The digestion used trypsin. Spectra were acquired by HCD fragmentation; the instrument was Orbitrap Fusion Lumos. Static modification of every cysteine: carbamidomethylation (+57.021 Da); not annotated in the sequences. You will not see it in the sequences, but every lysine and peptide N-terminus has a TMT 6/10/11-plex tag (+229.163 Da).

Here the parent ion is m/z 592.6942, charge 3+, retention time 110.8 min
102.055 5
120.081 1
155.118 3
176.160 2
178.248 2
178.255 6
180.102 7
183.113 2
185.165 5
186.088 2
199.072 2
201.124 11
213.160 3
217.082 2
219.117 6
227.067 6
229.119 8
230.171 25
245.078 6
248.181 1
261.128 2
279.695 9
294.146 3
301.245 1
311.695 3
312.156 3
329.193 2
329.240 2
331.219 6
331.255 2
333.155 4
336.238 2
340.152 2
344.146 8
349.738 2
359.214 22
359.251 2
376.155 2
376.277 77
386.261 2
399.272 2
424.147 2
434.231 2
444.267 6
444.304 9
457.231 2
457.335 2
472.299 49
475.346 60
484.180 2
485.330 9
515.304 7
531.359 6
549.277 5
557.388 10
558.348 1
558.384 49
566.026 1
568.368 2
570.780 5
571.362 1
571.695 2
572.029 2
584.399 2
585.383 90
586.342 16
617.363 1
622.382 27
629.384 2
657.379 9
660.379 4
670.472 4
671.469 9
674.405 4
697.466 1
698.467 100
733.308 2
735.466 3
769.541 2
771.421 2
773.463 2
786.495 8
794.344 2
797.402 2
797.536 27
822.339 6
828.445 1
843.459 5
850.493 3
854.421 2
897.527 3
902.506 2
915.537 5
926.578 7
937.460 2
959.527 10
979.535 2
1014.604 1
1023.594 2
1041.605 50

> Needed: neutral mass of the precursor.
Take the m/z, subtract 1.00728, multiply what remains by 3, and you get 1775.061 Da.

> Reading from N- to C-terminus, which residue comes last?
K (lysine).

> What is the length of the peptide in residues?
Length: 11 residues.

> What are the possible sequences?
ELILVEDIM(ox)VK
How sure: firm

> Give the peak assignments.
imm E (102.055), internal LV-CO (185.165), internal VE-CO (201.124), internal LV (213.160), internal ED-CO (217.082), internal ED-H2O (227.067), internal VE (229.119), intact tag (230.171), internal ED (245.078), internal IM(ox) (261.128), y3-CH4SO++ (279.695), y3++ (311.695), a1+ (331.219), internal VED (344.146), b1+ (359.214), y1-NH3+ (359.251), internal DIM(ox) (376.155), y1+ (376.277), a2+ (444.304), internal LVED (457.231), y2-H2O+ (457.335), b2+ (472.299), y2+ (475.346), a3+ (557.388), y3-CH4SO+ (558.384), precursor-CH4SO+++ (571.362), precursor-CH4SO+++ isotope (571.695), precursor-CH4SO+++ 2nd isotope (572.029), b3+ (585.383), y3+ (622.382), a4+ (670.472), y4-CH4SO+ (671.469), b4+ (698.467), y4+ (735.466), a5+ (769.541), y5-CH4SO+ (786.495), b5+ (797.536), y5+ (850.493), y6-CH4SO+ (915.537), b6+ (926.578), y6+ (979.535), y7-CH4SO+ (1014.604), b7-H2O+ (1023.594), b7+ (1041.605)

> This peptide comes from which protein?
Putative signal transduction protein with CBS and DRTGG domains (Dhaf_2409, B8FTK3), residues 188 to 198.

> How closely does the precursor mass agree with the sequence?
Taking 592.6913 as the calculated m/z, the error equals +4.9 ppm.

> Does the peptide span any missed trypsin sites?
None present.

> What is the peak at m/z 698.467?
The peak at m/z 698.467 is b4+: the first 4 residues (ELIL), charge 1+.